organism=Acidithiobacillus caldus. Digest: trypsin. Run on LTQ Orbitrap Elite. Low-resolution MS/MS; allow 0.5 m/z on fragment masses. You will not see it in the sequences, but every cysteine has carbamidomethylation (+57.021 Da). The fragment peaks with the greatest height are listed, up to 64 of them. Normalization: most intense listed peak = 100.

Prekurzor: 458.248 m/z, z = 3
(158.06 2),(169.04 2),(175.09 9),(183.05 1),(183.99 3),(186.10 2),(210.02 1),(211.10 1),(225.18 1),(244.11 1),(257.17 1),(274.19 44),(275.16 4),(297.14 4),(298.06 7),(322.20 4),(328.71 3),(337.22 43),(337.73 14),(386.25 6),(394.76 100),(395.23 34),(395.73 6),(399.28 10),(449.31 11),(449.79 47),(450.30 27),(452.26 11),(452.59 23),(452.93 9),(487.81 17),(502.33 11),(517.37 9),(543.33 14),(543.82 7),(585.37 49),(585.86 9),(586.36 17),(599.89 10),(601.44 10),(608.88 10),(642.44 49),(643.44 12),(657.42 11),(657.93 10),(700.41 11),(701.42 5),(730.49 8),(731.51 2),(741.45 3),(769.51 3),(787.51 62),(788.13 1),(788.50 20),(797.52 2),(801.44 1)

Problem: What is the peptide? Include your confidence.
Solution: RIEGEDRTQIR
Confidence: 0.99

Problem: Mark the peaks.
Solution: y1 at 175.09, y5(2+) at 337.22, y6(2+) at 394.76, b3 at 399.28, y7-18(2+) at 450.30, precursor-18(3+) at 452.59, y8(2+) at 487.81, y4 at 517.37, b9(2+) or y9-18(2+) at 543.33, b5 at 585.37, b10(2+) or y10-18(2+) at 599.89, y10(2+) at 608.88, b6 at 700.41, b6 13C at 701.42

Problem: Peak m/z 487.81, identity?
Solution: The peak at m/z 487.81 is assigned to y8(2+), which represents the last 8 residues (GEDRTQIR), charge 2+.